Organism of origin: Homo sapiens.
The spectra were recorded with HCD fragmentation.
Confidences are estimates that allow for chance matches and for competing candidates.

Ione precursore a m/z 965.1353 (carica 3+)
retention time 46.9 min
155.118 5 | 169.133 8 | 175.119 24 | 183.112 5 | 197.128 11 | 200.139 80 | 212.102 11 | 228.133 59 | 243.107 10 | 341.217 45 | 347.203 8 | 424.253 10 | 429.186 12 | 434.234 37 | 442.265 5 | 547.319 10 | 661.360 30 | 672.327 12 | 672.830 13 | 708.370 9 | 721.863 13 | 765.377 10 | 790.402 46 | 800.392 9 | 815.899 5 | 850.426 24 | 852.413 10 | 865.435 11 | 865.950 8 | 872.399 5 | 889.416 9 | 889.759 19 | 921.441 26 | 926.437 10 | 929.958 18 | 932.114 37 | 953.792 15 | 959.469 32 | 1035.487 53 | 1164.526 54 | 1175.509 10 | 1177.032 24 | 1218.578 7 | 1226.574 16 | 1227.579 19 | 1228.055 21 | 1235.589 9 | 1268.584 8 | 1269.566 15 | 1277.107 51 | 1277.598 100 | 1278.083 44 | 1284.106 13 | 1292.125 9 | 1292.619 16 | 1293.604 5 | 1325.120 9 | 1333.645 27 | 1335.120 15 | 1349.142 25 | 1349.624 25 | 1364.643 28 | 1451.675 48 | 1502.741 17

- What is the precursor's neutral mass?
  Using (m/z − 1.00728) × 3, the mass is 2892.384 Da.

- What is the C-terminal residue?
  Arginine, symbol R.

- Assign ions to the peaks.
  175.119 = y1 +R; 347.203 = y3 +TA; 434.234 = y4 +S; 547.319 = y5 +I; 661.360 = y6 +N; 790.402 = y7 +E; 921.441 = y8 +M; 1035.487 = y9 +N; 1164.526 = y10 +E; 1277.598 = y11 +I; 1364.643 = y12 +S; 1451.675 = y13 +S; 765.377 = b13++; 865.435 = b15++ +SI; 169.133 = int. VP-CO; 197.128 = int. VP; 200.139 = int. NI-CO; 212.102 = int. PN; 228.133 = int. NI

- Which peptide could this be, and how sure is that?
  [Carbamyl]-RLAC[Carbamidomethyl]SKVPNNC[Carbamidomethyl]VSSIENMENISTAR
Certainty: high, 90%
Competing matches: n/a